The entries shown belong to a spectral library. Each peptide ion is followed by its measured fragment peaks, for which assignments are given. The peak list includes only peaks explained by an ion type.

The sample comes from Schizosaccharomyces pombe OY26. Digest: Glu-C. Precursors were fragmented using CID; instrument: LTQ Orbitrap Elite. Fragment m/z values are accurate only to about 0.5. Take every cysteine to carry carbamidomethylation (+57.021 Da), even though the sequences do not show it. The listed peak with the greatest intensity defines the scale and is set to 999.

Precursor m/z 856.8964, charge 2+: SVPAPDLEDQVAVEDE
[374.1,99] (y3-H2O)
[392.3,169] (y3)
[491.2,107] (y4)
[562.3,180] (y5)
[661.3,159] (y6)
[809.4,194] (b8)
[886.4,94] (y8-H2O)
[1033.4,116] (y9)
[1052.5,143] (b10)
[1133.6,115] (b11-H2O)
[1151.6,412] (b11)
[1222.6,373] (b12)
[1303.6,190] (b13-H2O)
[1321.7,999] (b13)
[1322.8,159] (b13 iso1)
[1358.7,258] (y12)
[1450.8,355] (b14)
Estimated confidence: secure

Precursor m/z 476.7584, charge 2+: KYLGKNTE
[249.1,163] (y2)
[274.1,71] (b2-H2O)
[275.1,242] (b2-NH3)
[292.2,128] (b2)
[345.1,104] (y3-H2O)
[363.1,85] (y3)
[387.3,190] (b3-H2O)
[405.3,187] (b3)
[445.2,77] (b4-NH3)
[530.2,69] (y5-H2O)
[548.3,613] (y5)
[549.5,136] (y5 iso1)
[590.4,134] (b5)
[643.4,166] (y6-H2O)
[661.4,999] (y6)
[662.4,306] (y6 iso1)
[686.4,73] (b6-H2O)
[806.4,183] (y7-H2O)
[824.4,968] (y7)
[825.4,358] (y7 iso1)
Estimated confidence: secure